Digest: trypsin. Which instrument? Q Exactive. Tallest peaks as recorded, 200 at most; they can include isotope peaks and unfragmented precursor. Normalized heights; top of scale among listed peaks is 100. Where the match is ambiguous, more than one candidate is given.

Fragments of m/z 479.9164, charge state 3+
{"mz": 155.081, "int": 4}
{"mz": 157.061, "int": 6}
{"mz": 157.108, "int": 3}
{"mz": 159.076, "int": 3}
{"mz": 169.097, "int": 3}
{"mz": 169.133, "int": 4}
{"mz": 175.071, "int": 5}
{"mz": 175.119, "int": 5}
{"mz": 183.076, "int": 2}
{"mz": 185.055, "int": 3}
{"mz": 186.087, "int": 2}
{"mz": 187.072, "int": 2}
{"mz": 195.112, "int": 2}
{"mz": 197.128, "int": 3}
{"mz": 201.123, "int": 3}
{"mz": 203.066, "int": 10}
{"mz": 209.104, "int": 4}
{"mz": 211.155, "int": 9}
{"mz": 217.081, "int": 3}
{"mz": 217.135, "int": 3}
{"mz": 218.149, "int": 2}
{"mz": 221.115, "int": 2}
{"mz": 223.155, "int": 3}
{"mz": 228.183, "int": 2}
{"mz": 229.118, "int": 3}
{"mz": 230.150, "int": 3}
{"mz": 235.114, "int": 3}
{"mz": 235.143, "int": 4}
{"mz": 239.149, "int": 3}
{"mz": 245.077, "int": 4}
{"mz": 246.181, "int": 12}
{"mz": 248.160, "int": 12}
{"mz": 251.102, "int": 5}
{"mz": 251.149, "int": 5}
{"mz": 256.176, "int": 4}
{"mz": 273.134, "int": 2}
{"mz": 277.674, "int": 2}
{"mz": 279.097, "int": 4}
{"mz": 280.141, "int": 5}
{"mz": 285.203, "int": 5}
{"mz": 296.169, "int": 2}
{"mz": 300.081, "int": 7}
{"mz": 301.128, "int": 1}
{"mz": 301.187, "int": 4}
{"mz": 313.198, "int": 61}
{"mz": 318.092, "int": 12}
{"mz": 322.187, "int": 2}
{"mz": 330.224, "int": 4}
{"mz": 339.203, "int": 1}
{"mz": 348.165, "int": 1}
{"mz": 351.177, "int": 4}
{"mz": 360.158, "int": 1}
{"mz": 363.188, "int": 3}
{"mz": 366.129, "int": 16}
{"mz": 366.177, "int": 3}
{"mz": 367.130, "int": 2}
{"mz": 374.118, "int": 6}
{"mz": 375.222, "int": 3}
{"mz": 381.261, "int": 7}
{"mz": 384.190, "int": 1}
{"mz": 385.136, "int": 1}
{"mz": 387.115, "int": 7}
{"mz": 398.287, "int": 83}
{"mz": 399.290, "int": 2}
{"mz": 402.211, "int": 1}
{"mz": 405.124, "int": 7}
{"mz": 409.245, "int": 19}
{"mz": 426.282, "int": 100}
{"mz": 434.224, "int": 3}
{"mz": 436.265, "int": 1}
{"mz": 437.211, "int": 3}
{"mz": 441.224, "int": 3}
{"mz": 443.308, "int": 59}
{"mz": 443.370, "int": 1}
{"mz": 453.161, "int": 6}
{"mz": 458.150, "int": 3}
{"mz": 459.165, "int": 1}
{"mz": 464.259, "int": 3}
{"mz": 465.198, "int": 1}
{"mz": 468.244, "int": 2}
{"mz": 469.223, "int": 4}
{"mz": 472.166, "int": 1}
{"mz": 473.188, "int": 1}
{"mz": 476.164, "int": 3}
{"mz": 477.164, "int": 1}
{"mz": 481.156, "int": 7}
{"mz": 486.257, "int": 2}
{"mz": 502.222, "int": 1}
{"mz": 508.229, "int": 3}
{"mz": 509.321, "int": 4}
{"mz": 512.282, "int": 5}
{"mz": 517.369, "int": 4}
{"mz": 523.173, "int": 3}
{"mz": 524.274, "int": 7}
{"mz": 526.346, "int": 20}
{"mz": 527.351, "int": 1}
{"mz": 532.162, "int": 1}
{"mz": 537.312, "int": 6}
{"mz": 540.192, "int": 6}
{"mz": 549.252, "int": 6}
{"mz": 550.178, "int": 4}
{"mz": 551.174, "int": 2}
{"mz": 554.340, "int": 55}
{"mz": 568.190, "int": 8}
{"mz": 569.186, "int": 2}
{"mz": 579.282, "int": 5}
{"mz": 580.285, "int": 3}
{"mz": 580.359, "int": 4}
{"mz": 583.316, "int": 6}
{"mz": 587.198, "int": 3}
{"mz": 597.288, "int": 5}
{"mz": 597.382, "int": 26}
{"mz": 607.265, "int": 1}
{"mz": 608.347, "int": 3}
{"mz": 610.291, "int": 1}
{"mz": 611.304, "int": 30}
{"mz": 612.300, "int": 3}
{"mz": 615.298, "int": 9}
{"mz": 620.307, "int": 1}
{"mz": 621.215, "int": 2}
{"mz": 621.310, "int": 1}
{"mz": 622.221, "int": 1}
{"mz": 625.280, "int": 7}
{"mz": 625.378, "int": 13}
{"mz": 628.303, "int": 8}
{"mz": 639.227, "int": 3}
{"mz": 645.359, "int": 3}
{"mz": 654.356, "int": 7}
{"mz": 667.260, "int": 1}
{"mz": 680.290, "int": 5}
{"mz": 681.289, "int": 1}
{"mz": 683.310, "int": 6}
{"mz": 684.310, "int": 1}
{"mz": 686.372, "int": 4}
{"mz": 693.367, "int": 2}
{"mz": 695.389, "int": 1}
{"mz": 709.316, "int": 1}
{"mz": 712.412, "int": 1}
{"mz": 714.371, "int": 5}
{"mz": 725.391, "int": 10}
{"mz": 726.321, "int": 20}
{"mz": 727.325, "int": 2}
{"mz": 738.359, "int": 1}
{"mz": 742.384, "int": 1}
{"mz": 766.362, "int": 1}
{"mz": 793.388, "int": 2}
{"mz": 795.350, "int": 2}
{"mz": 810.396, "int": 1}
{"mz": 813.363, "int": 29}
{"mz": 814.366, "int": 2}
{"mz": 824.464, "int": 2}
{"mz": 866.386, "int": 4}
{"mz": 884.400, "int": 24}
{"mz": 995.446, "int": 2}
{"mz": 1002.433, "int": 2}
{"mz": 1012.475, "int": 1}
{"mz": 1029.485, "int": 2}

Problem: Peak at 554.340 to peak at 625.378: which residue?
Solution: The spacing comes out at 71.038. That corresponds to alanine (A), residue mass 71.037.

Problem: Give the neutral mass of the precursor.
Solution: 1436.727 Da, where the mass equals 3 times (m/z − 1.00728).

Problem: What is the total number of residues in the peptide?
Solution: Length: 13 residues.

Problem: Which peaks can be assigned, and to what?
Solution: 246.181 y2, 409.245 y3, 524.274 y4, 611.304 y5, 813.363 y7, 884.400 y8, 256.176 b2, 313.198 b3, 426.282 b4, 554.340 b5, 277.674 b5^2, 625.378 b6, 712.412 b7, 1029.485 b10, 795.350 y7-H2O, 866.386 y8-H2O, 239.149 b2-NH3, 296.169 b3-NH3, 537.312 b5-NH3, 608.347 b6-NH3, 695.389 b7-NH3, 228.183 a2, 285.203 a3, 398.287 a4, 526.346 a5, 597.382 a6, 159.076 internal-AS, 175.071 internal-SD-CO, 185.055 internal-SD-H2O, 203.066 internal-SD, 251.102 internal-DY-CO, 279.097 internal-DY, 300.081 internal-DSD-H2O, 318.092 internal-DSD, 366.129 internal-SDY, 405.124 internal-SDSD, 465.198 internal-SDYV, 481.156 internal-DSDY, 367.130 internal-SDY 13C, 399.290 a4 13C, 527.351 a5 13C, 814.366 y7 13C

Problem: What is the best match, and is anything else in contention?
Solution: RVGIQASDSDYVK
Match probability: 99%
Looks chimeric with: KLDEEVAAAHLDK, 3+, precursor 480.26. Ions: 375.222 y3, 486.257 b4, 512.282 y4, 583.316 y5, 615.298 b5, 654.356 y6, 714.371 b6, 725.391 y7, 824.464 y8